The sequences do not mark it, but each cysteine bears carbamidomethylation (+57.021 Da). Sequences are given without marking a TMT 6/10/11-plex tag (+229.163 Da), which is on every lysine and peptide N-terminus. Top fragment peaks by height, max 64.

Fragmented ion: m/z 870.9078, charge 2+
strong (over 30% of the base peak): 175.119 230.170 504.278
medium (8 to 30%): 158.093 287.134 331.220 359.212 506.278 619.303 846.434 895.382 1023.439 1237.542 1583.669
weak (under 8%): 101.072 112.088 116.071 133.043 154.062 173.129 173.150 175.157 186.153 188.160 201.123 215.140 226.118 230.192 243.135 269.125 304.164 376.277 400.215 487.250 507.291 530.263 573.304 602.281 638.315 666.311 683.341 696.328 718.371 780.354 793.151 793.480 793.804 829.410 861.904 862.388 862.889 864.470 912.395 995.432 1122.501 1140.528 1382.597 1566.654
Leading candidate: EFCNDQVN[Deamidated]SLER
Confidence: secure, 99%
Close rivals: none
Molecular formula: C69[13C]4H114N19[15N]O27S | Monoisotopic mass: 1739.7988 Da | Precursor mass error: +1.3 ppm | Bond coverage: 10 of 11 | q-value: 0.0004 | Protein match: Complement C3 (C3, A0ABI8ASK7) | Protein's organism: Felis catus | Residues whose order the peaks leave open: S9-L10
Identified fragments: 101.072 = imm Q, 112.088 = imm R-NH3, 133.043 = imm C(cam), 158.093 = y(1)-NH3+, 173.129 = int(SL-CO), 175.119 = y(1)+, 201.123 = int(SL), 215.140 = int(LE-CO), 230.170 = tag ion, 243.135 = int(LE), 287.134 = y(2)-NH3+, 304.164 = y(2)+, 331.220 = a(1)+, 359.212 = b(1)+, 400.215 = y(3)-NH3+, 487.250 = y(4)-NH3+, 504.278 = y(4)+, 506.278 = b(2)+, 602.281 = y(5)-NH3+, 619.303 = y(5)+, 638.315 = a(3)+, 666.311 = b(3)+, 718.371 = y(6)+, 780.354 = b(4)+, 829.410 = y(7)-NH3+, 846.434 = y(7)+, 861.904 = precursor-H2O++, 862.388 = precursor-NH3++, 862.889 = precursor-NH3++ iso1, 895.382 = b(5)+, 1023.439 = b(6)+, 1122.501 = b(7)+, 1237.542 = b(8)+, 1382.597 = y(11)+

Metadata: The sample under study is from Felis catus. Digestion: trypsin. For these measurements the instrument was Q Exactive.